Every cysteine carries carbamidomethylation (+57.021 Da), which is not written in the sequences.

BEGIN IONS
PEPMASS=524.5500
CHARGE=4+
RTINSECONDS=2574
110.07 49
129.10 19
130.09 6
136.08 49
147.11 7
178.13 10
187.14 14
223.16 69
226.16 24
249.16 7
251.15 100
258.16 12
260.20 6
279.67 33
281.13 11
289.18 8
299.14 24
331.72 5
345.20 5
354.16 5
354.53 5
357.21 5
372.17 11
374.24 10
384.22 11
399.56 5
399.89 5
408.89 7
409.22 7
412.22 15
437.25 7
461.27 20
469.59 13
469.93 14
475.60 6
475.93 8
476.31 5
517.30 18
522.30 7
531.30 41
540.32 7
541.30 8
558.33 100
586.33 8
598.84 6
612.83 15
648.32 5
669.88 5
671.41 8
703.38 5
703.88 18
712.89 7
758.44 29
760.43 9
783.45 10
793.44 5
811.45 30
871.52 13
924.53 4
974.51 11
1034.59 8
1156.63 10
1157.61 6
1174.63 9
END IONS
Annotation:
m/z 147.11: y1+
m/z 260.20: y2+
m/z 374.24: y3+
m/z 461.27: y4+
m/z 558.33: y5+
m/z 279.67: y5++
m/z 671.41: y6+
m/z 758.44: y7+
m/z 871.52: y8+
m/z 1034.59: y9+
m/z 586.33: y10++
m/z 703.38: y12++
m/z 251.15: b2+
m/z 289.18: b5++
m/z 924.53: b8+
m/z 531.30: b9++
m/z 354.53: b9+++
m/z 612.83: b10++
m/z 408.89: b10+++
m/z 712.89: b12++
m/z 475.60: b12+++
m/z 129.10: y1-H2O+
m/z 130.09: y1-NH3+
m/z 357.21: y3-NH3+
m/z 540.32: y5-H2O+
m/z 541.30: y5-NH3+
m/z 760.43: b7-NH3+
m/z 522.30: b9-H2O++
m/z 703.88: b12-H2O++
m/z 223.16: a2+
m/z 226.16: int PK
m/z 281.13: int PSN-H2O
m/z 299.14: int PSN
m/z 354.16: int SFH-H2O
m/z 372.17: int SFH
m/z 412.22: int LPSN
m/z 110.07: Imm-H
m/z 136.08: Imm-Y
m/z 409.22: b10+++ M+1
m/z 475.93: b12+++ M+1
Possible peptides:
1. HLPKTISFHYLSLPSNLK: 0.99
Modified residues: none; Formula: C99H155N25O25; Error: +4.0 ppm; Intensity explained: 78%; Order not shown by the fragments: H1-L2, P3-T5, S7-F8

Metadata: Derived from Homo sapiens. Cleavage enzyme: trypsin. The fragments were produced by HCD.